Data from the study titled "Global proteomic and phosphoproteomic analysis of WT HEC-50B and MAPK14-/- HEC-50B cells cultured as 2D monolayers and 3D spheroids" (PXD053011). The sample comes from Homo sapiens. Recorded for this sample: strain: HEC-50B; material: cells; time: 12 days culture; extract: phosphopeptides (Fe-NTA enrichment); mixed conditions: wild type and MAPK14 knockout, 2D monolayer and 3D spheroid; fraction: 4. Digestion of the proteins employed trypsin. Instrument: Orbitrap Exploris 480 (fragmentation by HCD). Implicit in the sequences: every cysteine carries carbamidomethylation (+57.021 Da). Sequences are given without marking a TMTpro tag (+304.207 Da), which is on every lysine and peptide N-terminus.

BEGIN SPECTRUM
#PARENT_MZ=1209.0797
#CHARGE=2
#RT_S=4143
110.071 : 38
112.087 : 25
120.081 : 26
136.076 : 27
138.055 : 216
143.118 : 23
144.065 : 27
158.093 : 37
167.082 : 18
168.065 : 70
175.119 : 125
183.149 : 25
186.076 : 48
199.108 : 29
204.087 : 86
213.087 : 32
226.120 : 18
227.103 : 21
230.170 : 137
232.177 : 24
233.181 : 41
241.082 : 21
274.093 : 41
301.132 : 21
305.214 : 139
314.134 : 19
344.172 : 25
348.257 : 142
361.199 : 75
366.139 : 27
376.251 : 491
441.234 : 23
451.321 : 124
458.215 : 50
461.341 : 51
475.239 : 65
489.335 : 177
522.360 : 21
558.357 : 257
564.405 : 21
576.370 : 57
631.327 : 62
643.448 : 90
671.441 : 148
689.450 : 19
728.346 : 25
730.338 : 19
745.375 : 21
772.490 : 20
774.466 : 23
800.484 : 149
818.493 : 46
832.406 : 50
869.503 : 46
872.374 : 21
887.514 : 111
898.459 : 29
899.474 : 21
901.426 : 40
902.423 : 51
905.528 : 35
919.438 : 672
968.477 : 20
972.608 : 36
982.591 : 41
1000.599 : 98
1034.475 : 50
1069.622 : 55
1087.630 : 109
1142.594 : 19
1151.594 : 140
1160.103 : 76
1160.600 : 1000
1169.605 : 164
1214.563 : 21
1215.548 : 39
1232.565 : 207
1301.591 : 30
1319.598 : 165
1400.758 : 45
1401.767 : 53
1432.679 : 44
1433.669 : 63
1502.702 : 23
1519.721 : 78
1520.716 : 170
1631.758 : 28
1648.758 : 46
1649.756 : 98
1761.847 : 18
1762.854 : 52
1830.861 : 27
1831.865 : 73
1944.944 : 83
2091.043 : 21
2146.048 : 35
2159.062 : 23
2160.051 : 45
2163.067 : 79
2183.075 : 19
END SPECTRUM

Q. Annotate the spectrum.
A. 175.119 (y1 +R); 361.199 (y2 +W); 475.239 (y3 +N); 631.327 (y5 +GV); 745.375 (y6 +N); 832.406 (y7 +S); 919.438 (y8 +S); 1232.565 (y11 +PTD); 1319.598 (y12 +S); 1432.679 (y13 +L); 1519.721 (y14 +S); 1648.758 (y15 +E); 1761.847 (y16 +I); 376.251 (b1 +A); 489.335 (b2 +L); 898.459 (b5 +S[Phospho]IE); 158.093 (y1-NH3); 344.172 (y2-NH3); 458.215 (y3-NH3); 728.346 (y6-NH3); 901.426 (y8-H2O); 1214.563 (y11-H2O); 1215.548 (y11-NH3); 1301.591 (y12-H2O); 1830.861 (y17-H3PO4); 558.357 (b3-H3PO4); 671.441 (b4-H3PO4); 800.484 (b5-H3PO4); 887.514 (b6-H3PO4); 1000.599 (b7-H3PO4); 1087.630 (b8-H3PO4); 1400.758 (b11-H3PO4); 348.257 (a1); 461.341 (a2); 1160.103 (precursor-H3PO4^2+); 199.108 (PT internal); 301.132 (NW internal); 314.134 (PTD internal); 112.087 (Imm-R-NH3); 305.214 (tag ion); 1401.767 (b11-H3PO4 13C)

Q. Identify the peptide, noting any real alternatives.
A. ALS[Phospho]IESLSPTDSSNGVNWR, probability 90%